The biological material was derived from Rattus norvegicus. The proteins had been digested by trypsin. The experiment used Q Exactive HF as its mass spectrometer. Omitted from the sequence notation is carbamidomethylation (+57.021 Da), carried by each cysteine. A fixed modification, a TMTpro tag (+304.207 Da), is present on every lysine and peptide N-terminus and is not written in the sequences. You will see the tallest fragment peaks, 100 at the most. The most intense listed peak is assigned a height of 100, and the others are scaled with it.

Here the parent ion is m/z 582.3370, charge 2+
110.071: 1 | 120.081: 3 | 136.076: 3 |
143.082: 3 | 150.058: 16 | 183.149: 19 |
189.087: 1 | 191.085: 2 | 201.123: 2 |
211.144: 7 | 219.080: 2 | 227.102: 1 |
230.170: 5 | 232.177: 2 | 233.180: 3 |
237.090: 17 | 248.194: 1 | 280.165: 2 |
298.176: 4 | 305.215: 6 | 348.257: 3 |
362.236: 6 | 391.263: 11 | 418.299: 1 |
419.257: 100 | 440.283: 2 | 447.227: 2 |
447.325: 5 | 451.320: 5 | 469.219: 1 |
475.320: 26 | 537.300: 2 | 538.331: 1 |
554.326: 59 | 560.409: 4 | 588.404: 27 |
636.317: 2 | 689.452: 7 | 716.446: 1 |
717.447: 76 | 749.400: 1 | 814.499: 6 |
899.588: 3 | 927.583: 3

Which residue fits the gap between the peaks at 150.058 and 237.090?
With a residue mass of 87.032, serine (S) matches the gap of 87.032.

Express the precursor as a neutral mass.
1162.659 Da, the result of (m/z minus 1.00728) times 2.

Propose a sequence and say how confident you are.
GLIEPISM (prob. 0.99)

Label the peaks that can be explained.
150.058 y1 | 183.149 int. PI-CO | 201.123 int. IS | 211.144 int. PI | 219.080 y2-H2O | 227.102 int. EP | 237.090 y2 | 280.165 int. PIS-H2O | 298.176 int. PIS | 305.215 intact tag | 362.236 b1 | 447.227 y4 | 447.325 a2 | 475.320 b2 | 560.409 a3 | 588.404 b3 | 689.452 a4 | 717.447 b4 | 814.499 b5 | 899.588 a6 | 927.583 b6

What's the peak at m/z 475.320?
For m/z 475.320, the assignment is b2: the first 2 residues (GL), charge 1+.